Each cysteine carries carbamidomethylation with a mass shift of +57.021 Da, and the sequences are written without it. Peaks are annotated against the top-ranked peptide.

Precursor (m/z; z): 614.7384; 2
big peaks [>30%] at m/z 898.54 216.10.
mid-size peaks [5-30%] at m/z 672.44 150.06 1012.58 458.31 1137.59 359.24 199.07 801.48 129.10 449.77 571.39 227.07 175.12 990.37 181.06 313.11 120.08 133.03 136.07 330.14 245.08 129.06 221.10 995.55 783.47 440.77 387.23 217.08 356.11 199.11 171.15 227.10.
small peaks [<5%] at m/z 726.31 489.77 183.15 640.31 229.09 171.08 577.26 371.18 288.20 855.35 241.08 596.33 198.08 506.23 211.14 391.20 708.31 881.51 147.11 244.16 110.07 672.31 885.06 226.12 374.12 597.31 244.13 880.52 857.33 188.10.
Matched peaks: y1 at 150.06; b2-H2O at 227.07; b8-H2O at 990.37; imm F at 120.08; b2 at 245.08; y2 at 221.10; a2 at 217.08; b3-H2O at 356.11; y6 at 726.31; y7 at 855.35; y6-H2O at 708.31; b3 at 374.12
Possible peptides: {"EDEEDKFDAM": "99%"}
Calculated monoisotopic mass: 1227.4601 Da; Error: +1.7 ppm; Explained intensity: 16%; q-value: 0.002; Source protein: Elongation factor 3A (YEF3, P16521); Taxon: Saccharomyces cerevisiae; Order not fixed by the main ion series: E1-D2, D5-D8

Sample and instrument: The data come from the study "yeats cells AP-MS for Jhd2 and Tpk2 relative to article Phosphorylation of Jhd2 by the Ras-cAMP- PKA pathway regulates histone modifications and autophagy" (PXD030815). Biological source: Saccharomyces cerevisiae. Yeast grown in YPD to OD600 1.0; bead-beater lysis; anti-FLAG or IgG bead pull-down of tagged bait; on-bead reduction, alkylation, trypsin digestion; C18 desalting; nanoLC (PepMap C18, 70 min gradient) on Q Exactive HF, DDA; Proteome Discoverer search with phosphosites. The sample: material: affinity-purified protein complexes from cell lysate; medium: YPD rich medium; time: grown to OD600 1.0; extract: anti-FLAG or IgG bead affinity purification, on-bead trypsin digest. Peptides were produced with trypsin as the protease. Note that the data were acquired on Q Exactive HF with HCD fragmentation.